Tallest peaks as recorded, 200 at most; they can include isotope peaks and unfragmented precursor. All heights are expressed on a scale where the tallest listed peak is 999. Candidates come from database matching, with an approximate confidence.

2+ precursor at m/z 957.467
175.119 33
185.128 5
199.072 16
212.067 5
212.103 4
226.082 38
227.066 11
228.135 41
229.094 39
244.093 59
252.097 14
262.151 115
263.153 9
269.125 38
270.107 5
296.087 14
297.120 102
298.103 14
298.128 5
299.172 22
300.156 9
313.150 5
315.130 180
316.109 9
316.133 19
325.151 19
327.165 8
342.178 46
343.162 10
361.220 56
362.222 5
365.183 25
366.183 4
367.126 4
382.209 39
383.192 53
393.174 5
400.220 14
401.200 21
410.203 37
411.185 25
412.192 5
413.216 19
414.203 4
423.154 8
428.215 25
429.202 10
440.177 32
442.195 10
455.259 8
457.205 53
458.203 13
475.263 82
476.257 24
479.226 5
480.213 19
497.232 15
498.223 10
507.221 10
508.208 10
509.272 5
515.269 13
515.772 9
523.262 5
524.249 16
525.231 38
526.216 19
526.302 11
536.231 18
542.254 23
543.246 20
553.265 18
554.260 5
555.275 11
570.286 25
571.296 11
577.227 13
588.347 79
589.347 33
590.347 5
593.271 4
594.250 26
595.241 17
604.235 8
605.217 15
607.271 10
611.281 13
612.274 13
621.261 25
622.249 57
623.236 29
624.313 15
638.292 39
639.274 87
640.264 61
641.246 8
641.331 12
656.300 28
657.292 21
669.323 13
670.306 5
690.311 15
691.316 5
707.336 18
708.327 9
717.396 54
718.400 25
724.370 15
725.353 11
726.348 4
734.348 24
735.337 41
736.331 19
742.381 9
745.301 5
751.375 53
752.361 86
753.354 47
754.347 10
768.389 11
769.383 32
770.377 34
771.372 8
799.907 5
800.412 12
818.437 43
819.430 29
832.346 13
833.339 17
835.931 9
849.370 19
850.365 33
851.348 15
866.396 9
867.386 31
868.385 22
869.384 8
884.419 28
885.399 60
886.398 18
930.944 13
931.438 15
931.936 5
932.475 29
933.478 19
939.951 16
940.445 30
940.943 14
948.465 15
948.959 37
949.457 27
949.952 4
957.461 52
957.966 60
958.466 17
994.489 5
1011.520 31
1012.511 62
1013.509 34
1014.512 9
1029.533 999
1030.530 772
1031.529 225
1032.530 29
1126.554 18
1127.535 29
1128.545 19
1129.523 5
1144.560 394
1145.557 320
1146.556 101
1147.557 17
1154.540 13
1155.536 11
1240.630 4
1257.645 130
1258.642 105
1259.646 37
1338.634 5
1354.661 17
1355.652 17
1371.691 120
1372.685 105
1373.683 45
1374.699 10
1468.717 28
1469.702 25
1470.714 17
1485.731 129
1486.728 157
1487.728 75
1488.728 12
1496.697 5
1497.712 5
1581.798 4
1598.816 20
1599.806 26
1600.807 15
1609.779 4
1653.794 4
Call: ENALNNLDPNTELNVSR at M+1
Probability: 75%
Alternatives: ENALN[Deamidated]NLDPNTELNVSR (15%)
Either deamidation, or the instrument picked a heavier isotope.
From protein: Dystrobrevin alpha (DTNA, Q9Y4J8) | Position in protein: 64-80 | Precursor neutral mass: 1912.919 Da (M+1 peak)
Labelled peaks for the first candidate:
mz,ion
175.119,y1
185.128,int AL
212.103,int PN
226.082,b2-H2O
227.066,b2-NH3
228.135,int LN
229.094,int NN
244.093,b2
262.151,y2
263.153,y2 M+1
297.120,b3-H2O
298.103,b3-NH3
299.172,int NAL
313.150,int PNT
315.130,b3
316.133,b3 M+1
342.178,int LNN
343.162,int NLD
361.220,y3
362.222,y3 M+1
400.220,a4
410.203,b4-H2O
411.185,b4-NH3
412.192,b4-NH3 M+1
413.216,int NALN
428.215,b4
442.195,int PNTE
455.259,int LNNL
457.205,int NNLD
475.263,y4
515.269,y9²⁺
515.772,y9²⁺ M+1
524.249,b5-H2O
525.231,b5-NH3
542.254,b5
555.275,int PNTEL
588.347,y5
589.347,y5 M+1
590.347,y5 M+2
638.292,b6-H2O
639.274,b6-NH3
656.300,b6
669.323,int PNTELN
717.396,y6
718.400,y6 M+1
751.375,b7-H2O
752.361,b7-NH3
769.383,b7
799.907,y14²⁺
800.412,y14²⁺ M+1
818.437,y7
866.396,b8-H2O
867.386,b8-NH3
868.385,b8-NH3 M+1
869.384,b8-NH3 M+2
884.419,b8
932.475,y8
933.478,y8 M+1
948.465,parent-NH3²⁺
948.959,parent-NH3²⁺ M+1
949.457,parent-NH3²⁺ M+2
949.952,parent-NH3²⁺ M+3
1011.520,y9-H2O
1012.511,y9-NH3
1013.509,y9-NH3 M+1
1014.512,y9-NH3 M+2
1029.533,y9
1030.530,y9 M+1
1031.529,y9 M+2
1032.530,y9 M+3
1126.554,y10-H2O
1127.535,y10-NH3
1128.545,y10-NH3 M+1
1144.560,y10
1145.557,y10 M+1
1146.556,y10 M+2
1147.557,y10 M+3
1257.645,y11
1258.642,y11 M+1
1259.646,y11 M+2
1354.661,y12-NH3
1371.691,y12
1372.685,y12 M+1
1373.683,y12 M+2
1468.717,y13-NH3
1485.731,y13
1486.728,y13 M+1
1487.728,y13 M+2
1488.728,y13 M+3
1581.798,y14-NH3
1598.816,y14
1599.806,y14 M+1
1600.807,y14 M+2

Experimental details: The sample material stems from Homo sapiens. Proteolysis: trypsin. Note that fragmentation was by HCD.